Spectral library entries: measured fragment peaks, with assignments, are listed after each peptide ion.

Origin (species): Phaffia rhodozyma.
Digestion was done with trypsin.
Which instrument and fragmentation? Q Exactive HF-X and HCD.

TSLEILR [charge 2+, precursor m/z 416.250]
(110.071 0.039)
(116.071 0.044)
(119.426 0.020)
(119.481 0.019)
(119.534 0.019)
(120.081 0.062)
(123.117 0.022)
(129.102 0.061)
(130.086 0.019)
(131.049 0.024)
(131.070 0.023)
(131.088 0.021)
(131.151 0.022)
(131.173 0.019)
(133.086 0.053)
(136.076 0.089)
(140.143 0.023)
(143.082 0.034)
(144.501 0.019)
(144.592 0.020)
(145.097 0.020)
(147.101 0.030)
(147.113 0.045)
(156.077 0.026)
(158.092 0.024) y1-NH3
(159.092 0.039)
(160.104 0.019)
(160.187 0.020)
(160.241 0.021)
(161.092 0.124) a2
(170.060 0.193)
(171.076 0.027) b2-H2O
(173.128 0.079)
(175.097 0.033)
(175.119 0.132) y1
(177.112 0.027)
(178.512 0.019)
(186.123 0.019)
(187.144 0.033)
(189.087 0.117) b2
(200.012 0.018)
(200.129 0.020)
(200.487 0.018)
(201.124 0.026)
(202.107 0.050)
(212.139 0.026)
(215.139 0.035)
(216.123 0.058)
(217.567 0.018)
(217.579 0.019)
(223.107 0.032)
(225.782 0.020)
(225.833 0.022)
(225.923 0.022)
(240.134 0.021)
(243.134 0.033)
(256.892 0.019)
(256.938 0.022)
(257.000 0.019)
(257.033 0.018)
(271.176 0.023) y2-NH3
(284.160 0.032) b3-H2O
(288.203 0.043) y2
(294.963 0.020)
(326.965 0.032)
(327.964 0.078)
(341.708 0.018)
(342.230 0.018)
(344.976 0.303)
(345.976 1.000)
(346.974 0.063)
(373.221 0.020)
(385.069 0.111)
(401.286 0.131) y3
(401.342 0.019)
(401.675 0.019)
(434.046 0.076)
(437.251 0.025)
(477.309 0.020)
(477.589 0.020)
(478.018 0.018)
(478.455 0.018)
(530.329 0.224) y4
(577.447 0.019)
(577.655 0.022)
(578.395 0.020)
(578.599 0.018)
(579.341 0.019)
(643.413 0.243) y5
(644.342 0.044)
(663.344 0.089)
(712.434 0.025) y6-H2O
(712.759 0.020)
(713.037 0.029)
(713.321 0.022)
(714.330 0.023)
(714.619 0.022)
(714.904 0.021)
(715.131 0.021)
(730.447 0.104) y6
Est. probability: 0.99